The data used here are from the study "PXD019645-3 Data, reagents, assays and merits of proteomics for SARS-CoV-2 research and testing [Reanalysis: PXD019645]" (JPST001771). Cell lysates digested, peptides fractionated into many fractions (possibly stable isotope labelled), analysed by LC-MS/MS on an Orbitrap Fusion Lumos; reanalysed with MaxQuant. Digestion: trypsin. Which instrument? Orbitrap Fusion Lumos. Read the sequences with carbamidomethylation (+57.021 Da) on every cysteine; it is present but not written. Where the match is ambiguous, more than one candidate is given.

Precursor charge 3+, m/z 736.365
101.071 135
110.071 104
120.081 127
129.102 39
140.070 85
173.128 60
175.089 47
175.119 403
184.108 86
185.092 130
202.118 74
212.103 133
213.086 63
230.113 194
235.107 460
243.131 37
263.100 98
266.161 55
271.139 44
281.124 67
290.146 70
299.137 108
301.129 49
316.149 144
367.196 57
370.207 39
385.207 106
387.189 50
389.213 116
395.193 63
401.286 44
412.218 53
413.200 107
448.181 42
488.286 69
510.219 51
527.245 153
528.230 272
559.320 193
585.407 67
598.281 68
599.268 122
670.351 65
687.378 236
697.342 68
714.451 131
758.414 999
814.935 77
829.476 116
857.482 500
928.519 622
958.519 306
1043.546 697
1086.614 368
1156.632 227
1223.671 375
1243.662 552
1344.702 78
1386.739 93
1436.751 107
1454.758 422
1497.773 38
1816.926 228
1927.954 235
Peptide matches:
1. DFQGMLEYHKEDEALLIR | near certain
Modified residues: none
Chemical formula: C98H151N25O31S
Share of listed intensity explained: 31%
Cleavages seen: 13 of 17
Order taken from the database: D1-F2, L6-E7, A14-L15
Explained peaks: a2 at 235.107 | y1 at 175.119 | y10 at 1223.671 | y9 at 1086.614 | y8 at 958.519 | y16-NH3 at 1927.954 | y15 at 1816.926 | immonium Q at 101.071 | y6 at 714.451 | immonium F at 120.081 | y7 at 829.476 | immonium H at 110.071 | b2 at 263.100 | y11 at 1386.739 | y13²⁺ at 814.935 | y5 at 585.407 | y3 at 401.286 | b4 at 448.181 | y12-H2O at 1497.773